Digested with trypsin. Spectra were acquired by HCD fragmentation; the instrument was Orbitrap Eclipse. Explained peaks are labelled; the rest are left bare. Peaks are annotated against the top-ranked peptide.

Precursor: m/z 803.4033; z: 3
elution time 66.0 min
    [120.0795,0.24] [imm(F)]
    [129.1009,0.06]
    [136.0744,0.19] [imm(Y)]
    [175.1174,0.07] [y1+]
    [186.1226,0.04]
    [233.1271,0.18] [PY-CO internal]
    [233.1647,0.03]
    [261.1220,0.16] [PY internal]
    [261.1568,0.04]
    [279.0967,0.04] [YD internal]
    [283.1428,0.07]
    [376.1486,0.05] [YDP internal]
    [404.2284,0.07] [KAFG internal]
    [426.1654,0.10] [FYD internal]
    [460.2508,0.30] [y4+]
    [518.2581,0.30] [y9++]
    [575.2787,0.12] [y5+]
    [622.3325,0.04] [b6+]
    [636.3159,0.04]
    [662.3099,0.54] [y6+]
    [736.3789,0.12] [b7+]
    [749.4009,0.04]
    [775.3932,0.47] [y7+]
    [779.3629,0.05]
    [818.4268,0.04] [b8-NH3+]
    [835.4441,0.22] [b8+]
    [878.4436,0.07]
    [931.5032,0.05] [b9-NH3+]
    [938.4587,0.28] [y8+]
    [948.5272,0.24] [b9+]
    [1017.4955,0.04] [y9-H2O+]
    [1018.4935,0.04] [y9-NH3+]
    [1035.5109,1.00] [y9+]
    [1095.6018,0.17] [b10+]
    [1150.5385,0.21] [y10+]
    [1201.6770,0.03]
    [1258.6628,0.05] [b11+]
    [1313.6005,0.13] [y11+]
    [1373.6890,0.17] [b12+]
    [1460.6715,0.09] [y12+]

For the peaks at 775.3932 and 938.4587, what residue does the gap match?
Observed difference: 163.0655. Matching residue: tyrosine (Y). Residue mass: 163.0633.

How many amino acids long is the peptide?
Its length is 21 residues.

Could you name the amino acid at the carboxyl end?
R = arginine.

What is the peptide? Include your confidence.
AKAFGFNVLFYDPYLSDGVER 0.99

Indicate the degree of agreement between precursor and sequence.
With a calculated m/z of 803.4022, the error comes to +1.3 ppm.

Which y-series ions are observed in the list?
y1, y4, y5, y6, y7, y8, y9, y10, y11 and y12.